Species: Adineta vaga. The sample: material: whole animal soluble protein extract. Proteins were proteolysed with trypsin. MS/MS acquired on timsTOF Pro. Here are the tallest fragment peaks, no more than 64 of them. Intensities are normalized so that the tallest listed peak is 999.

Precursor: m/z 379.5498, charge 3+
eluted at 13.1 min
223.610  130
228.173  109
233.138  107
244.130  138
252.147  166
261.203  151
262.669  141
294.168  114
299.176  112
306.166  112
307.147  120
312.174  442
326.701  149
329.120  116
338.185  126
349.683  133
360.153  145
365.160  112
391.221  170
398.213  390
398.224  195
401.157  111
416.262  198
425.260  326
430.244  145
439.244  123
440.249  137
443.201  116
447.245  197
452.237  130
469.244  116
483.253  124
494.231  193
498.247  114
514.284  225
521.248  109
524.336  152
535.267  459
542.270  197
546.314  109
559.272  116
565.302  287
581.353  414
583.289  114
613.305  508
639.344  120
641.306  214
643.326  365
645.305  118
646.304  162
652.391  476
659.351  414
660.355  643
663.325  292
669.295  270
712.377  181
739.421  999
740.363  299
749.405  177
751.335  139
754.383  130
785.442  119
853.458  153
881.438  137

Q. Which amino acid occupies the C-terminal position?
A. R (arginine).

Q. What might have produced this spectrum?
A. FIHSAGVIHR (confidence 0.95)

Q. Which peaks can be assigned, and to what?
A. 312.174 -> y2, 425.260 -> y3, 524.336 -> y4, 262.669 -> y4++, 581.353 -> y5, 652.391 -> y6, 326.701 -> y6++, 739.421 -> y7, 398.224 -> b3, 613.305 -> b6, 712.377 -> b7, 294.168 -> y2-H2O, 338.185 -> int(IHS)

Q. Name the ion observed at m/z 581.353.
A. mz=581.353; ion=y5; description=the last 5 residues (GVIHR), charge 1+

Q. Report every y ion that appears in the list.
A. y2, y3, y4, y5, y6 and y7.

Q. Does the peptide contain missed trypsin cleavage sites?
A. The peptide contains none.

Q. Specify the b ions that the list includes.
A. b3, b6 and b7.